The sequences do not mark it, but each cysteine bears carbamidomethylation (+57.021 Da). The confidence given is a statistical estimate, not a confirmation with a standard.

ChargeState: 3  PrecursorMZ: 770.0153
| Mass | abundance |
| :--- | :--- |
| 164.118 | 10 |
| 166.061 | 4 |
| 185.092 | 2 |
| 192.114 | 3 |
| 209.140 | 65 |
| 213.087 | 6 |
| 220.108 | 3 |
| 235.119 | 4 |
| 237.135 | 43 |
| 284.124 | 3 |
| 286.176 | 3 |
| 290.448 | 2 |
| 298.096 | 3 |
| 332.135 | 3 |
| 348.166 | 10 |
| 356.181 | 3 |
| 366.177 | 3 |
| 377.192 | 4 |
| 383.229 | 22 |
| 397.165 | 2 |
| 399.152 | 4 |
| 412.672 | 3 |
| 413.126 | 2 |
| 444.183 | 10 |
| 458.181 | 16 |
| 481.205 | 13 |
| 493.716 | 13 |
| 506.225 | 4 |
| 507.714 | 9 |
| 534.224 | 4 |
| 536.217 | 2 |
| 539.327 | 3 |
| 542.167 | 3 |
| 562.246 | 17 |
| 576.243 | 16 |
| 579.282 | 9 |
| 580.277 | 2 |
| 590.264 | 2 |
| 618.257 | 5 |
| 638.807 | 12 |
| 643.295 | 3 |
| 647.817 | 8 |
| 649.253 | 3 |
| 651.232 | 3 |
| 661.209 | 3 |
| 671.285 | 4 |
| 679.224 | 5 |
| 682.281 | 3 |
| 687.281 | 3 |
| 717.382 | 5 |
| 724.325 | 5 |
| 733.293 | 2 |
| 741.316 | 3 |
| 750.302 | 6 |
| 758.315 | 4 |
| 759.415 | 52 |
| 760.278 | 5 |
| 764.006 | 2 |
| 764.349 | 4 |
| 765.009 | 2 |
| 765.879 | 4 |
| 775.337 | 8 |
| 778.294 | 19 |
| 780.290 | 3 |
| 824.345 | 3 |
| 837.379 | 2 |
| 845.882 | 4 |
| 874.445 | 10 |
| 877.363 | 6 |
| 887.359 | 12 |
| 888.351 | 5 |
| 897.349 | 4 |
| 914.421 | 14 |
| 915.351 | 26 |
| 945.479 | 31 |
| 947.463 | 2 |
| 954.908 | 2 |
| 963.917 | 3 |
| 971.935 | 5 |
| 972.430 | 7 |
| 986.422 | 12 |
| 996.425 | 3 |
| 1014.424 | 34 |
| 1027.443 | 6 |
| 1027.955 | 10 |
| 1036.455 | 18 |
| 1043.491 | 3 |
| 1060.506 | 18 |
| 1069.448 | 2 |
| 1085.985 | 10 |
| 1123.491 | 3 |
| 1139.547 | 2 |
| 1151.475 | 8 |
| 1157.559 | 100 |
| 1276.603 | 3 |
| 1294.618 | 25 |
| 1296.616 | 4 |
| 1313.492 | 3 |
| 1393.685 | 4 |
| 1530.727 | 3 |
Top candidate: HVEDHCHVHPDADGYRPPVA - firm
Modified residues: only the fixed ones
Molecular formula: C99H142N32O31S
Calculated monoisotopic mass: 2307.0239 Da
Bonds covered: 16 of 19
Residues whose order the peaks leave open: G14-Y15, P18-A20
Explained peaks:
1157.56 y11
209.14 a2
759.42 y7
237.14 b2
1014.42 b8
945.48 y9
915.35 b7
1294.62 y12
383.23 y4
778.29 b6
1036.46 y18++
1060.51 y10
576.24 b9++
458.18 b7++
914.42 y16++
481.21 b4
887.36 a7
638.81 y12-H2O++
986.42 a8
874.45 y8
348.17 b3-H2O
1085.99 y19++
579.28 y11++
507.71 b8++
647.82 y12++
1151.48 b9
972.43 y17++ isotope
213.09 int. PD
1027.44 y18-H2O++
750.30 a6
971.94 y17++
760.28 b6-H2O
724.33 y19+++
618.26 b5
1393.69 y13
235.12 int. HP
377.19 int. GYR
399.15 int. PDAD
534.22 int. HCHV
897.35 b7-H2O
765.88 y14++
298.10 int. HC
1123.49 a9
682.28 b11++
542.17 int. EDHC
1276.60 y12-H2O
366.18 b3
539.33 y5
286.18 y3
284.12 int. PDA
1139.55 y11-H2O
590.26 a5
397.17 int. CHV
185.09 int. PD-CO
764.01 parent-H2O+++
837.38 y15-NH3++
413.13 int. DHC

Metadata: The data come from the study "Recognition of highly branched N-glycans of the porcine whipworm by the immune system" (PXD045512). Derived from Trichuris suis. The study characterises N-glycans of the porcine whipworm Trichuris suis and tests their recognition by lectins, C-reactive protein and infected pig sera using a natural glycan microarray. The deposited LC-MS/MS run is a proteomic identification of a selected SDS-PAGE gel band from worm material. The digest was prepared with trypsin. Acquisition instrument: Q Exactive.